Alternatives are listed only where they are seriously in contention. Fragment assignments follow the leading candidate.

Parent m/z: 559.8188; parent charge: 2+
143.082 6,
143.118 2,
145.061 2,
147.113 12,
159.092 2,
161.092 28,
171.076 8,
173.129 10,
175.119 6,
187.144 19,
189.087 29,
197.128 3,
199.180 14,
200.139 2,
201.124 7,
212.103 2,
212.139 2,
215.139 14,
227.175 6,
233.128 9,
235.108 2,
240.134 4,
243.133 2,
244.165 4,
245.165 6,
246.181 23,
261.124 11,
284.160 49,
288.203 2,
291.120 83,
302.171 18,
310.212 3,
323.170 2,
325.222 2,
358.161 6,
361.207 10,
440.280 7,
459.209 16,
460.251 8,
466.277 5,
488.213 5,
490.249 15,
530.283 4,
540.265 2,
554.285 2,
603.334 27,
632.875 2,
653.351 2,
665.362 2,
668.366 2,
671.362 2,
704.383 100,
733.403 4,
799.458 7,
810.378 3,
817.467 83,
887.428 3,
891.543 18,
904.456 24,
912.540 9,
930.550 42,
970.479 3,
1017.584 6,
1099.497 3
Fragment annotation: 147.113 [y1] | 246.181 [y2] | 361.207 [y3] | 490.249 [y4] | 603.334 [y5] | 704.383 [y6] | 817.467 [y7] | 930.550 [y8] | 1017.584 [y9] | 189.087 [b2] | 302.171 [b3] | 799.458 [y7-H2O] | 912.540 [y8-H2O] | 171.076 [b2-H2O] | 284.160 [b3-H2O] | 161.092 [a2] | 173.129 [internal SL-CO] | 187.144 [internal LT-CO] | 197.128 [internal LT-H2O] | 199.180 [internal LL-CO] | 201.124 [internal SL] | 215.139 [internal LT] | 227.175 [internal LL] | 243.133 [internal LE] | 358.161 [internal LED] | 459.209 [internal TLED]
Rank 1: TSLLTLEDVK
Confidence: firm, 99%
Bonds covered: 9 of 9 | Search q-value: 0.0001 | Protein's organism: Mus musculus

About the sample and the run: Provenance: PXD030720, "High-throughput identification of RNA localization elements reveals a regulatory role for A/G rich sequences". The sample comes from Mus musculus. The study identifies RNA sequence elements in mouse 3′ UTRs that direct transcripts to neurites, using a massively parallel reporter assay in neuronal cell lines. Proteins binding the identified localization elements were found by pull-down with desthiobiotinylated RNA probes from lysates of differentiated CAD or N2a cells, followed by LC-MS/MS. Conditions of this sample: material: RNA pull-down eluate from differentiated neuronal cell lysate; extract: desthiobiotinylated RNA affinity purification. The digest was prepared with trypsin. Spectra from Q Exactive HF. The peak lists were processed by MaxQuant, which moves fragments of known charge to their 1+ m/z.